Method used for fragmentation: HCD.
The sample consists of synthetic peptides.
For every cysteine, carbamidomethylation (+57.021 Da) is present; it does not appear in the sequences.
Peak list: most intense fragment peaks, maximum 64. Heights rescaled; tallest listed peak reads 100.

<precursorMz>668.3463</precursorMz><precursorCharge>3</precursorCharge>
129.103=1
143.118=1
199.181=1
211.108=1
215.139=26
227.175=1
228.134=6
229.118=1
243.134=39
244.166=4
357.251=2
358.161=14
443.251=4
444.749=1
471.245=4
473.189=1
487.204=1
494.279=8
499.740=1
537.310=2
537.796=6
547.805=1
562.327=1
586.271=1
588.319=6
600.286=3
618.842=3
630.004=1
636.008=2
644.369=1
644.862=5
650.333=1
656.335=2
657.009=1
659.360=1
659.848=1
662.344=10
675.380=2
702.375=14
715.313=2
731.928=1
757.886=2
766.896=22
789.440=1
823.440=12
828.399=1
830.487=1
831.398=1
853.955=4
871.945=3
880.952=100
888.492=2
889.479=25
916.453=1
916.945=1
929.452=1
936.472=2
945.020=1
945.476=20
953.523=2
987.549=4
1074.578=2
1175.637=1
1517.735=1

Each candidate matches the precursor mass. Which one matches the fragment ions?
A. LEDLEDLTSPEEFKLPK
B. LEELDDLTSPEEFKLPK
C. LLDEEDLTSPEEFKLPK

Option: A; peptide: LEDLEDLTSPEEFKLPK. Series b and y, matched ions: 21 for A, 17 for B and 18 for C.

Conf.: 0.99
Assigned peaks: y15++ (880.952); b2 (243.134); a2 (215.139); y13++ (766.896); y16++ (945.476); b3 (358.161); y12++ (702.375); y14++ (823.440); precursor-H2O+++ (662.344); y8++ (494.279); y10++ (588.319); y9++ (537.796); y11++ (644.862); y2 (244.166); b4 (471.245); y8 (987.549); a4 (443.251); y15-H2O++ (871.945); b5 (600.286); y16-H2O++ (936.472); y13-H2O++ (757.886); b6 (715.313); y9 (1074.578); y3 (357.251); b7 (828.399); y1-H2O (129.103); y10 (1175.637); b8 (929.452); int. DL (229.118); int. EDLE (487.204); int. DLED (473.189)